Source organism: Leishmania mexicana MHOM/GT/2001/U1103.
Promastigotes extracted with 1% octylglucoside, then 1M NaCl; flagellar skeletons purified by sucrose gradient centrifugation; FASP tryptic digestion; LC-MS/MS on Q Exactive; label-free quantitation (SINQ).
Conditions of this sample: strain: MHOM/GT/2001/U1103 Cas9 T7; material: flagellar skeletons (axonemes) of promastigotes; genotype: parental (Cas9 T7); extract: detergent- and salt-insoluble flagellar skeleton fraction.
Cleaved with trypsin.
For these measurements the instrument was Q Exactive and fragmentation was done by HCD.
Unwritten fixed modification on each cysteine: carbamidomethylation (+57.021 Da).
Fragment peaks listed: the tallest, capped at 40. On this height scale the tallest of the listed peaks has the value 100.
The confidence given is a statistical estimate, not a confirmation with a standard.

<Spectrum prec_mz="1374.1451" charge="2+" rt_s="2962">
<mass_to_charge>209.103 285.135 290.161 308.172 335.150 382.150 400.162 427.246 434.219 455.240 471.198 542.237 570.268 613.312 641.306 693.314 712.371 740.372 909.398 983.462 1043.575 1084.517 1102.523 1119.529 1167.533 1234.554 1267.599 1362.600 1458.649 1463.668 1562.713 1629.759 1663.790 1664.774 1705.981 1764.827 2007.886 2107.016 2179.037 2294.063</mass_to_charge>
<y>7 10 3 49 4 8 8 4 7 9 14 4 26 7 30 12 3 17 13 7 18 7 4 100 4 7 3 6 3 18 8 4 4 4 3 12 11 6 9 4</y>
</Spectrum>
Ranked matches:
1) VAHFDAVNETTVTQDPISEQMVCR (99%)
Precursor mass error: +2.4 ppm | Intensity explained: 86% | Bonds covered: 16 of 23 | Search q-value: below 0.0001 | Observed mass: 2746.276 Da
Fragment ions:
y2 +CR: 335.15
y3 +V: 434.22
y5 +QM: 693.31
y7 +SE: 909.40
y9 +PI: 1119.53
y10 +D: 1234.55
y11 +Q: 1362.60
y12 +T: 1463.67
y13 +V: 1562.71
y14 +T: 1663.79
y15 +T: 1764.83
y17 +NE: 2007.89
y18 +V: 2107.02
b3 +VAH: 308.17
b4 +F: 455.24
b5 +D: 570.27
b6 +A: 641.31
b7 +V: 740.37
b9 +NE: 983.46
b10 +T: 1084.52
b3-18: 290.16
b11-18: 1167.53
b12-17: 1267.60
a4: 427.25
a6: 613.31
internal AH: 209.10
internal HF: 285.14
internal HFD: 400.16
internal AHFD: 471.20